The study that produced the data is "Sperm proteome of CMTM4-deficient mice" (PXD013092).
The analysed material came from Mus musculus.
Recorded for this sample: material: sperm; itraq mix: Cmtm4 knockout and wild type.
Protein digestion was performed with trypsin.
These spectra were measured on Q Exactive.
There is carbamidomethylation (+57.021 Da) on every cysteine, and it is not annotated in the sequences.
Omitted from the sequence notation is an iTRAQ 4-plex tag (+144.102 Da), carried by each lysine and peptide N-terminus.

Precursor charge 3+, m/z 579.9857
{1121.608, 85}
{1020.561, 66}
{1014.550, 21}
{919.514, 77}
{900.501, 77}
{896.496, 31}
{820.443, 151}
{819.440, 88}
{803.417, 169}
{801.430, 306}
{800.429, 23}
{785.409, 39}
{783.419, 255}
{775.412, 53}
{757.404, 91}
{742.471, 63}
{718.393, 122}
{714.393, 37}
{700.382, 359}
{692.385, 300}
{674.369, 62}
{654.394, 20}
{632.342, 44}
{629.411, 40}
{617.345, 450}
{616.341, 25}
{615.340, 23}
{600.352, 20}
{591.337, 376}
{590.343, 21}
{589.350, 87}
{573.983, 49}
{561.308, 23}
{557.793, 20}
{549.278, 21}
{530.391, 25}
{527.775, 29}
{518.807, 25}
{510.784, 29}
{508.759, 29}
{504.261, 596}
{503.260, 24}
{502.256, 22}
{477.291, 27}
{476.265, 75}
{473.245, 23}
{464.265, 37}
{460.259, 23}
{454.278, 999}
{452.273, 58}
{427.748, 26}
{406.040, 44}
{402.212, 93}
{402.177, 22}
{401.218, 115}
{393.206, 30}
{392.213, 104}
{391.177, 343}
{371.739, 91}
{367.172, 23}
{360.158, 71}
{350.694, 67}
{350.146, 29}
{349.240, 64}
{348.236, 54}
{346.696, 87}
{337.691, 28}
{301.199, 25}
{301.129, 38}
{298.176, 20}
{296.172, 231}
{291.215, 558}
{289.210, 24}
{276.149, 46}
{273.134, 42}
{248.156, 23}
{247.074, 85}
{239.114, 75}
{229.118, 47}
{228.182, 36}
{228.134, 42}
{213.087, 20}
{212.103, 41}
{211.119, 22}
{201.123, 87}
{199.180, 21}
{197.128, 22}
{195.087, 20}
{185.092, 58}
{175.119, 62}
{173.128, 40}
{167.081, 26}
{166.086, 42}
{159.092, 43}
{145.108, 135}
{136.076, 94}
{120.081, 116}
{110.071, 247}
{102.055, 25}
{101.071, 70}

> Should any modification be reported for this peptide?
No modifications to list.

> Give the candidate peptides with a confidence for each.
MDLLTTVQTHYK
Conf.: very high

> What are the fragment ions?
immonium Q 101.07; immonium H 110.07; immonium Y 136.08; whole tag 145.11; internal-TV-CO 173.13; internal-TV 201.12; internal-TH-CO 211.12; internal-VQ 228.13; internal-DL 229.12; internal-TH 239.11; a1 248.16; internal-HY-CO 273.13; b1 276.15; y1 291.22; y3²⁺ 296.17; internal-HY 301.13; y4-H2O²⁺ 337.69; y4²⁺ 346.70; internal-QTH 367.17; b2 391.18; internal-THY 402.18; y5-NH3²⁺ 402.21; y2 454.28; y6²⁺ 460.26; a3 476.27; b3 504.26; y7²⁺ 510.78; y8²⁺ 561.31; prec-H2O³⁺ 573.98; a4 589.35; y3 591.34; b4 617.35; y4-H2O 674.37; y4 692.39; b5-H2O 700.38; b5 718.39; b6-H2O 801.43; y5-NH3 803.42; b6 819.44; y5 820.44; b7-H2O 900.50; y6 919.51; y7 1020.56; y8 1121.61

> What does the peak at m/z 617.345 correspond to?
The peak at m/z 617.345 is b4: the first 4 residues (MDLL), charge 1+.